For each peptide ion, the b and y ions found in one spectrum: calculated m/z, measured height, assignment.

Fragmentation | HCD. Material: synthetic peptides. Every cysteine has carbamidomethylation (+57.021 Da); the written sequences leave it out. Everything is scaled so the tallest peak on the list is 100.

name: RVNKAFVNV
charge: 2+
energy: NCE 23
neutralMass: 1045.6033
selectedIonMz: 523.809
mz: [118.0863, 232.1292, 331.1976, 358.7137, 370.2197, 408.2480, 465.2694, 478.2660, 498.3147, 549.3031, 569.3518, 716.4202, 815.4886, 929.5316]
height: [2, 82, 15, 4, 6, 67, 52, 7, 14, 4, 27, 29, 100, 4]
label: ["y1", "y2", "y3", "b6²⁺", "b3", "b7²⁺", "b8²⁺", "y4", "b4", "y5", "b5", "b6", "b7", "b8"]

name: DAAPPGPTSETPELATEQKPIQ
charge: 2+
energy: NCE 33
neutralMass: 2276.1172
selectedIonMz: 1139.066
mz: [147.0764, 187.0713, 258.1085, 260.1605, 355.1612, 357.2133, 452.2140, 485.3082, 509.2354, 613.3668, 707.3359, 742.4094, 794.3679, 843.4570, 884.9518, 913.4625, 914.4942, 961.9889, 1009.4893, 1010.5153, 1024.4581, 1027.5782, 1046.0338, 1253.6736, 1354.7213, 1535.7224]
height: [28, 21, 28, 7, 11, 64, 5, 27, 4, 8, 1, 6, 2, 8, 2, 1, 8, 7, 2, 100, 3, 3, 3, 10, 3, 4]
label: ["y1", "b2", "b3", "y2", "b4", "y3", "b5", "y4", "b6", "y5", "b8", "y6", "b9", "y7", "y16²⁺", "y17²⁺", "y8", "y18²⁺", "b20²⁺", "y19²⁺", "b11", "y9", "y20²⁺", "y11", "y12", "b16"]

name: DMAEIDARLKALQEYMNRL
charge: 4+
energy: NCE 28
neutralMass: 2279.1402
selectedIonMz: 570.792
mz: [132.1019, 247.0747, 318.1118, 533.2864, 535.9680, 612.0049, 655.0192, 678.6982, 696.3497, 722.3784, 825.3923]
height: [2, 8, 2, 3, 9, 6, 18, 100, 2, 1, 2]
label: ["y1", "b2", "b3", "y4", "y13³⁺", "y15³⁺", "y16³⁺", "y17³⁺", "y5", "y18³⁺", "y6"]

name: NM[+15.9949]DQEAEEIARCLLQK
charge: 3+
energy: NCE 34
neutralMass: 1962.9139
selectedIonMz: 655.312
mz: [147.1128, 262.0856, 275.1714, 377.1125, 388.2554, 444.7578, 501.2999, 505.1711, 565.8212, 630.3425, 634.2137, 661.3702, 665.8610, 730.3823, 732.2981, 794.4116, 817.4713, 851.9250, 888.5084, 1001.5925, 1130.6350, 1259.6776, 1330.7147, 1459.7573]
height: [66, 67, 32, 19, 21, 7, 12, 4, 31, 47, 3, 7, 100, 79, 7, 68, 12, 93, 23, 14, 13, 10, 13, 6]
label: ["y1", "b2", "y2", "b3", "y3", "y7²⁺", "y8²⁺", "b4", "y9²⁺", "y10²⁺", "b5", "y5", "y11²⁺", "y12²⁺", "b12²⁺", "y13²⁺", "y6", "y14²⁺", "y7", "y8", "y9", "y10", "y11", "y12"]

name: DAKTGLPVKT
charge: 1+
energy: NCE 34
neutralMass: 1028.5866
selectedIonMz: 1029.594
mz: [187.0713, 248.1605, 315.1663, 347.2289, 416.2140, 444.2816, 473.2354, 557.3657, 586.3195, 614.3872, 683.3723, 715.4349, 782.4407, 843.5298, 910.5356, 914.5670]
height: [3, 57, 12, 6, 10, 100, 31, 10, 82, 14, 6, 15, 15, 7, 16, 10]
label: ["b2", "y2", "b3", "y3", "b4", "y4", "b5", "y5", "b6", "y6", "b7", "y7", "b8", "y8", "b9", "y9"]